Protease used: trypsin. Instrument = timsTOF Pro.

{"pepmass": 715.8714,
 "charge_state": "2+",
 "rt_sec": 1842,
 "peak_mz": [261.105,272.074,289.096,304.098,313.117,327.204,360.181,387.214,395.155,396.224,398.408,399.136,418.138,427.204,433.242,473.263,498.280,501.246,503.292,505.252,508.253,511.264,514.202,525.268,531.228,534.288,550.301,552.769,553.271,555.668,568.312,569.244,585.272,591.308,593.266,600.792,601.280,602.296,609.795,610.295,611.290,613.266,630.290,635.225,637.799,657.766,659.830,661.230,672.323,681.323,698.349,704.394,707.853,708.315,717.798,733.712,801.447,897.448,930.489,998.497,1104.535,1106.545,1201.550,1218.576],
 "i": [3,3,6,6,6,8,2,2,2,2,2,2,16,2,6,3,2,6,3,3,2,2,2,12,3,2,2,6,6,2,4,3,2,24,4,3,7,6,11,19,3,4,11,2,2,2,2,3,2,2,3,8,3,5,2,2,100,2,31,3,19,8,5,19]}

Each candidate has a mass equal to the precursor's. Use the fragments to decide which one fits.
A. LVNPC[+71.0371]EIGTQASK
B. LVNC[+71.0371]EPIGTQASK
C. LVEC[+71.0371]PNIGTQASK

B; LVNC[+71.0371]EPIGTQASK.

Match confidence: 0.99
Assignments: y4 433.24, y5 534.29, y6 591.31, y7 704.39, y8 801.45, y9 930.49, y10 1104.54, y10^2 552.77, y11 1218.58, y11^2 609.80, b3 327.20, b4 501.25, b5 630.29, b8 897.45, b9 998.50, y11-NH3 1201.55, y11-H2O^2 600.79, y11-NH3^2 601.28, b5-NH3 613.27, a5 602.30, internal NC[+71.0371] 289.10, internal C[+71.0371]E 304.10, internal NC[+71.0371]E 418.14, internal PIGTQA 568.31, y10^2 iso1 553.27